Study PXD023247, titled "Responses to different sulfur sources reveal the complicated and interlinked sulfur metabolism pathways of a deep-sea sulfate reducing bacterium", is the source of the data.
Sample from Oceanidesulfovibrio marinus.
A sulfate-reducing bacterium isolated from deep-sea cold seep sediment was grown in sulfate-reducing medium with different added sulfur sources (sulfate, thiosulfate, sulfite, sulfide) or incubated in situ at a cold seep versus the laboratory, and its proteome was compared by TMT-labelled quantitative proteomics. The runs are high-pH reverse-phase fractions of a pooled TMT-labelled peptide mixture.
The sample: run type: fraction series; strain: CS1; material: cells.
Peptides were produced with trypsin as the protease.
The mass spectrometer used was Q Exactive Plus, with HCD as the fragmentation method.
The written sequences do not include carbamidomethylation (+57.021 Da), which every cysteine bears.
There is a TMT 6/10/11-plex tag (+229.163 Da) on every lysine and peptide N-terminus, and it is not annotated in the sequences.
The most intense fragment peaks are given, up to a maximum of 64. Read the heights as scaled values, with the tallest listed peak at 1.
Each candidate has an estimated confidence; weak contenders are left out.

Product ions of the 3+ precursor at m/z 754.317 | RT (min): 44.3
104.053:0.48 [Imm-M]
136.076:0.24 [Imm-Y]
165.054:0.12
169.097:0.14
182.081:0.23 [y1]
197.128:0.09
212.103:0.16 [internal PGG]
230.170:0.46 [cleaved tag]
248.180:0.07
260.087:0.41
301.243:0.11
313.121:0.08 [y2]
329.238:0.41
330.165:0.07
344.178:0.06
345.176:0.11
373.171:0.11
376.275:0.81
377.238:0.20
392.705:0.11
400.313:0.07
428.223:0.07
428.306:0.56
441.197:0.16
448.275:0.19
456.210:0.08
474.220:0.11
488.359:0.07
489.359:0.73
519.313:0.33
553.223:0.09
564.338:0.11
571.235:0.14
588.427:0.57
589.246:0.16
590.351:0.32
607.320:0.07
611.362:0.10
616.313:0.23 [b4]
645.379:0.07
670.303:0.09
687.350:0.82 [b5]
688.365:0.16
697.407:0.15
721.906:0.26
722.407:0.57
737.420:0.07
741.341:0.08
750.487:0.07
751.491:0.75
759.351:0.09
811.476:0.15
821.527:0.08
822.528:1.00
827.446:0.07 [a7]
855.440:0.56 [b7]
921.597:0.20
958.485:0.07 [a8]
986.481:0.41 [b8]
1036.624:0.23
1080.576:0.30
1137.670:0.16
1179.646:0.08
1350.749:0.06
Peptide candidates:
1. EEGAAPAMPGGM[+15.9949]GGMGGMGGMY (0.30)
2. EEGAAPAMPGGMGGMGGM[+15.9949]GGMY (0.25)
3. EEGAAPAMPGGMGGM[+15.9949]GGMGGMY (0.25)
Same sequence; the site is what is uncertain.
From protein: Chaperonin GroEL (groL, A0A6P1ZMB9)
Protein's organism: Oceanidesulfovibrio marinus